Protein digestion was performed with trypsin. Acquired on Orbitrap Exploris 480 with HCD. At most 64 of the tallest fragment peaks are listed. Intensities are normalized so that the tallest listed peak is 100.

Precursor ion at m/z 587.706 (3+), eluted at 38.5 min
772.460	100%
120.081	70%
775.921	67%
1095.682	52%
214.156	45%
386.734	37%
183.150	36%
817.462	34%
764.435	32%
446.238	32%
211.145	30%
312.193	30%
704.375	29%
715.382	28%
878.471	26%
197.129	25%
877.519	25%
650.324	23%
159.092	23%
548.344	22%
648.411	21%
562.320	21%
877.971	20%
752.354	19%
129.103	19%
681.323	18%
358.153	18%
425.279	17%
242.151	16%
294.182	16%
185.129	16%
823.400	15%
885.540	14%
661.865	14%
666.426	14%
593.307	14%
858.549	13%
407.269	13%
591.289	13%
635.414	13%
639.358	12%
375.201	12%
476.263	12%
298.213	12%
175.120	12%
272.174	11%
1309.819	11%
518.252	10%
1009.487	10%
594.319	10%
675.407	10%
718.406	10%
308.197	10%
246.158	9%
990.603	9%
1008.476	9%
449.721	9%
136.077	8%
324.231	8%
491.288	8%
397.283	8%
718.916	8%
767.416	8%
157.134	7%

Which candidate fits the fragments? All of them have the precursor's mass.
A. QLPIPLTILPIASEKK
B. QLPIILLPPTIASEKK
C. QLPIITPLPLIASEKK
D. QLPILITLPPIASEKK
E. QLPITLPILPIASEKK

The answer is QLPITLPILPIASEKK, option E.

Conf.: confident, 99%
Peak labels:
- 491.288: y4
- 562.320: y5
- 675.407: y6
- 772.460: y7
- 386.734: y7++
- 885.540: y8
- 1095.682: y10
- 548.344: y10++
- 1309.819: y12
- 242.151: b2
- 666.426: b6
- 129.103: y1-H2O
- 648.411: b6-H2O
- 858.549: b8-H2O
- 214.156: a2
- 294.182: internal PIT-H2O
- 312.193: internal PIT
- 324.231: internal LPI
- 425.279: internal LPIT
- 635.414: internal PITLPI
Probable co-eluting peptide: MSIPPLLGQAAYDEVR (3+, m/z 587.31): y1 175.120, b6 639.358, y5 681.323, y7 823.400, y9 1008.476